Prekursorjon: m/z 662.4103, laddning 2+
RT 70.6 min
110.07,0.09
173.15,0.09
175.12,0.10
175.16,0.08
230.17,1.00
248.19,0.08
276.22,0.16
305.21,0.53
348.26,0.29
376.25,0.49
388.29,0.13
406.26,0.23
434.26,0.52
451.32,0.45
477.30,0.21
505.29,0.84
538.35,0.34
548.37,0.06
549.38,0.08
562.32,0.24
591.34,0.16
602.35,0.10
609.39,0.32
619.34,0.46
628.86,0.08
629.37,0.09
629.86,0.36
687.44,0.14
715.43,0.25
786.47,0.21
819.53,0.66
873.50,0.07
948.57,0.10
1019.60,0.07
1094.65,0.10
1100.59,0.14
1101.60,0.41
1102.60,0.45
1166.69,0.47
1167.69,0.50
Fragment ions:
| m/z | ion |
|---|---|
| 305.21 | tag ion |
| 348.26 | a1 |
| 376.25 | b1 |
| 451.32 | y1 |
| 477.30 | a2 |
| 505.29 | b2 |
| 538.35 | y2 |
| 602.35 | b3 |
| 609.39 | y3 |
| 687.44 | a4 |
| 715.43 | b4 |
| 786.47 | b5 |
| 819.53 | y5 |
| 873.50 | b6 |
| 948.57 | y6 |
Top candidate: [TMTpro]-AEPLASK[TMTpro] (99%)
Elemental formula: C47[13C]14H104N10[15N]4O17
Calculated monoisotopic mass: 1322.8055 Da
Explained intensity: 45%
Cleavages seen: 6 of 6
Protein match: Receptor expression-enhancing protein 2 (REEP2, Q9BRK0)

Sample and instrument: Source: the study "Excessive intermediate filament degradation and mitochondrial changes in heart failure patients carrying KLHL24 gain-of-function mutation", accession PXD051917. This one is from Homo sapiens. Digestion was done with trypsin. Recorded with HCD fragmentation (instrument: Orbitrap Exploris 480).